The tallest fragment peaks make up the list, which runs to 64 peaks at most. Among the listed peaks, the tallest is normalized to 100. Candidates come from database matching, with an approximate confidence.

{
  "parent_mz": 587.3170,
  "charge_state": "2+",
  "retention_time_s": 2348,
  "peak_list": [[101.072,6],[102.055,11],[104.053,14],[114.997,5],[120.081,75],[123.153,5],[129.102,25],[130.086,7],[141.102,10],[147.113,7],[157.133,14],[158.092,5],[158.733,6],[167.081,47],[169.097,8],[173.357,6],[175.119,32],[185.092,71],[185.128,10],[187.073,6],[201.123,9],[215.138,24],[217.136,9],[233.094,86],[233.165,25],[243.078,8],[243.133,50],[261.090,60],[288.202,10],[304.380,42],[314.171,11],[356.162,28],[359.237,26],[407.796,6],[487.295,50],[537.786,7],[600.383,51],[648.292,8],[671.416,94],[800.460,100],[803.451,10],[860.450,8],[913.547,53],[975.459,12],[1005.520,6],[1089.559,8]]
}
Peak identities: y7 = 800.460 | y6 = 671.416 | a2 = 233.094 | b2 = 261.090 | y8 = 913.547 | y5 = 600.383 | y4 = 487.295 | int LE = 243.133 | y1 = 175.119 | b3-H2O = 356.162 | y3 = 359.237 | int LE-CO = 215.138 | imm(M) = 104.053 | int AI-CO = 157.133 | a1 = 102.055 | int LEA = 314.171 | int AI = 185.128 | y2 = 288.202 | b2-H2O = 243.078 | imm(Q) = 101.072 | y1-NH3 = 158.092
Assignment: EMLEAIQALR (prob. 0.99)
Elemental formula: C50H88N14O16S
Bonds covered: 8 of 9
Order not fixed by the main ion series: E1-M2

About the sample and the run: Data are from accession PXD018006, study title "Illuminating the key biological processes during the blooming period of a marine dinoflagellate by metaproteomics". The sample derives from Prorocentrum donghaiense. Sample details: material: cells (field phytoplankton); setting: coastal sea, dinoflagellate bloom area; extract: tryptic peptides, high-pH reversed-phase fraction. enzyme=trypsin. Measured on Q Exactive HF (HCD).